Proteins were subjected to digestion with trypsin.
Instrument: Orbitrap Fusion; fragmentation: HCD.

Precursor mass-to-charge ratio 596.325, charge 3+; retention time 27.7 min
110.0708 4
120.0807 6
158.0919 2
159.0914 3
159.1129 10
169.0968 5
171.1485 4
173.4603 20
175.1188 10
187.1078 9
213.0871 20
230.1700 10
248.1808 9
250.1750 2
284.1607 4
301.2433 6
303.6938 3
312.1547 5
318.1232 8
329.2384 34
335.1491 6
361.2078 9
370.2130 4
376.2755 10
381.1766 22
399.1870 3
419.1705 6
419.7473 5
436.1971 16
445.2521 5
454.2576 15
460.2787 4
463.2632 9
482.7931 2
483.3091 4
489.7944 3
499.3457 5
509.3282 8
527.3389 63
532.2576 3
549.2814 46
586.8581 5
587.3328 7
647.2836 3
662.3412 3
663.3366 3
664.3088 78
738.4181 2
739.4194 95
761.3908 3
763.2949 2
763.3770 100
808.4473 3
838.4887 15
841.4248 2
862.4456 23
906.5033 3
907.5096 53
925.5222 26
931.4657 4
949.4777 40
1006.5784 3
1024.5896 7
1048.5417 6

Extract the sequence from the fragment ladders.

Precursor m/z 596.325 at 3+ works out to 1785.953 Da neutral mass.

The y ladder begins at 19.018 (water plus a proton) and is read from the C-terminus:
y1 175.1188: +156.1010 = R
y2 335.1491: +160.0303 = C(+57.02)
y3 436.1971: +101.0480 = T
y4 549.2814: +113.0843 = L/I
y5 664.3088: +115.0274 = D
y6 763.3770: +99.0682 = V
y7 862.4456: +99.0686 = V
y8 949.4777: +87.0321 = S
y9 1048.5417: +99.0640 = V
From the end of the y ladder to the whole peptide (MH+): 738.42 = an unassigned stretch

b ladder, read from the N-terminal end, beginning with a proton (1.007):
b1 329.2384: +328.2311 = V with the terminal +229.16
b3 527.3389: +198.1005 = perhaps P + T (order unknown)
b5 739.4194: +212.0805 = perhaps D + P (order unknown)
b6 838.4887: +99.0693 = V
b7 925.5222: +87.0335 = S
b8 1024.5896: +99.0674 = V

Sequence with mass gaps: [TMT6plex]-V{198.1005}{212.0805}VSVVDLTC[Carbamidomethyl]R. Leu and Ile weigh the same, so both are written L.

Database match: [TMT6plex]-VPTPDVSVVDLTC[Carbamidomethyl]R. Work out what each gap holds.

PT weighs 198.100, for the gap of 198.1005.
PD weighs 212.080, for the gap of 212.0805.
Peptide mass: 1785.950 Da (calculated).

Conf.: secure, 99%
Ions assigned: y1 175.1188, y2 335.1491, y3 436.1971, y4 549.2814, y5 664.3088, y6 763.3770, y7 862.4456, y8 949.4777, y9 1048.5417, b1 329.2384, b3 527.3389, b5 739.4194, b6 838.4887, b7 925.5222, b8 1024.5896, y1-NH3 158.0919, y2-NH3 318.1232, y3-NH3 419.1705, y4-NH3 532.2576, y5-NH3 647.2836, y8-H2O 931.4657, b3-H2O 509.3282, b7-H2O 907.5096, b8-H2O 1006.5784, a1 301.2433, a3 499.3457, int. VS-CO 159.1129, int. VS-H2O 169.0968, int. VS 187.1078, int. PD 213.0871, int. PDV 312.1547, int. PDVS 399.1870, intact tag 230.1700